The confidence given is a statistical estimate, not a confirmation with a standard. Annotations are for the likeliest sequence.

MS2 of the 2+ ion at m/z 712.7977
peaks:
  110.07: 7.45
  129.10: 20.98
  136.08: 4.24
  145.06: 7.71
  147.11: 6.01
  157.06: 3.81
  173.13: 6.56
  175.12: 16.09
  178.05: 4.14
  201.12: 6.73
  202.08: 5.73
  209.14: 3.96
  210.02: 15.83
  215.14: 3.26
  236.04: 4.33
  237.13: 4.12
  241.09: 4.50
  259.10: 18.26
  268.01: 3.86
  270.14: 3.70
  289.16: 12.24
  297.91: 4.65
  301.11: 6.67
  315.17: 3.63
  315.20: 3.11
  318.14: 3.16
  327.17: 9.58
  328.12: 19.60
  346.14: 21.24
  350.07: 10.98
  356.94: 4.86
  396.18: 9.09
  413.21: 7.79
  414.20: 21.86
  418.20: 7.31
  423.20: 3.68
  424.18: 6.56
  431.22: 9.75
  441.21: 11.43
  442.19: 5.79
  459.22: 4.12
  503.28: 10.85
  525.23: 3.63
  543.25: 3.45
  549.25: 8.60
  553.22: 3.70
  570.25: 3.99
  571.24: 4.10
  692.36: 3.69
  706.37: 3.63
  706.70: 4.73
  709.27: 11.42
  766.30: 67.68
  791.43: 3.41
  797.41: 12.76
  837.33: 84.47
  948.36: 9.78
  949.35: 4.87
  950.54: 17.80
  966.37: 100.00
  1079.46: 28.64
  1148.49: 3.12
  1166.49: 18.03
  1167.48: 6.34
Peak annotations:
y1 175.12
y2 289.16
y3 418.20
y4 549.25
y5 709.27
y6 766.30
y7 837.33
y8 966.37
y9 1079.46
y10 1166.49
b2 145.06
b3 259.10
b4 346.14
b5 459.22
y8-H2O 948.36
y8-NH3 949.35
b3-H2O 241.09
b4-H2O 328.12
b5-H2O 441.21
b5-NH3 442.19
b6-H2O 570.25
b6-NH3 571.24
a4 318.14
a5 431.22
int. SL-CO 173.13
int. SL 201.12
int. NS 202.08
int. NSL 315.17
y10 isotope 1167.48
Top hit: SGNSLEAGC(+57.02)MENR
P(correct): 0.99
PTMs: carbamidomethylation on C9
Molecular formula: C53H89N19O23S2
Theoretical neutral mass: 1423.5820 Da
Explained intensity: 68%
Cleavages seen: 11 of 12
Protein match: Protein TASOR 2 (Tasor2, Q5DTT3)
Protein positions: 1511-1523

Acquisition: In terms of species, the sample is from Mus musculus. Conditions of this sample: strain: E14TG2a embryonic stem cells; material: nuclear extract; genotype: 3xHA-E2F6 expressing; treatment: anti-HA immunoprecipitation. The instrument in this experiment was Q Exactive Plus.